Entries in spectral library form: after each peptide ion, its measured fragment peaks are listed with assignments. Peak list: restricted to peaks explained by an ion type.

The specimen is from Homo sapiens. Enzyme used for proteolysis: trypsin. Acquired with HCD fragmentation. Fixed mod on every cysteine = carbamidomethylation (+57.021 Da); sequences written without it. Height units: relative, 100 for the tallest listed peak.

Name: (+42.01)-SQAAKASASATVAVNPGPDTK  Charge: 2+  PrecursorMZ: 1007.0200
(129.103 10) "y1-H2O";
(155.082 2) "internal-PG";
(200.141 4) "internal-AK";
(230.153 1) "y2-H2O";
(240.099 20) "b2-H2O";
(248.162 14) "y2";
(258.110 17) "b2";
(329.147 70) "b3";
(358.214 2) "internal-AKAS";
(367.163 8) "internal-PGPD";
(400.186 33) "b4";
(460.244 10) "y4";
(517.266 10) "y5";
(581.306 9) "b6-H2O";
(596.308 10) "y6-H2O";
(599.318 28) "b6";
(614.318 100) "y6";
(668.334 2) "b7-H2O";
(686.351 11) "b7";
(711.340 10) "y7-NH3";
(728.358 33) "y7";
(739.383 3) "b8-H2O";
(807.434 8) "y17(2+)";
(807.937 9) "y17(2+) 13C";
(827.427 13) "y8";
(842.955 2) "y18(2+)";
(898.464 17) "y9";
(997.539 8) "y10";
(998.008 11) "precursor-H2O(2+)";
(1098.599 11) "y11";
(1115.575 3) "b12";
(1169.625 11) "y12";
(1256.655 16) "y13";
(1285.676 3) "b14";
(1327.681 13) "y14";
(1399.728 17) "b15";
(1414.731 28) "y15";
(1485.759 24) "y16";
(1613.874 8) "y17";
(1765.895 4) "b19";
(1766.903 7) "b19 13C"
Estimated confidence: very high